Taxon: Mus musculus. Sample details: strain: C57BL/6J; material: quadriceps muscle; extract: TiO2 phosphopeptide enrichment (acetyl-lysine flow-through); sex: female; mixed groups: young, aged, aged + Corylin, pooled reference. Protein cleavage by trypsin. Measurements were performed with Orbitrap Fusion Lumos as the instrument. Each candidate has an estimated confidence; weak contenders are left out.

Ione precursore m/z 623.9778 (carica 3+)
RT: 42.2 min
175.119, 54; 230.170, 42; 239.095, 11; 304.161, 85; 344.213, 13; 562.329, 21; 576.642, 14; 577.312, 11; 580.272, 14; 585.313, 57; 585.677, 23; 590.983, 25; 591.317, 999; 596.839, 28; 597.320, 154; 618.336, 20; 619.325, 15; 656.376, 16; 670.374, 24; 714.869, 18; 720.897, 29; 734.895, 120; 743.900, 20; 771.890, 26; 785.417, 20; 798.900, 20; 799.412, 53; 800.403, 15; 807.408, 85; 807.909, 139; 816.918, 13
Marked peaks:
175.119  y1 +R
304.161  y2 +E
580.272  y4 +FE
344.213  b1 +[+229.1629]-N
619.325  b4 +SST
562.329  b6(2+) +FK[+229.1629]
577.312  y7-98(2+)
714.869  y10-98(2+)
596.839  b7-98(2+)
670.374  b8-98(2+)
734.895  b9-98(2+)
799.412  b10-98(2+)
591.317  parent-98(3+)
230.170  whole tag
Interpretation: [+229.1629]-NSSTFK[+229.1629]S[+79.9663]FEER 99%
Precursor error: +2.2 ppm
Bonds covered: 6 of 10
Taxon: Mus musculus
Residues whose order the peaks leave open: S2-T4, F5-K6, F8-E9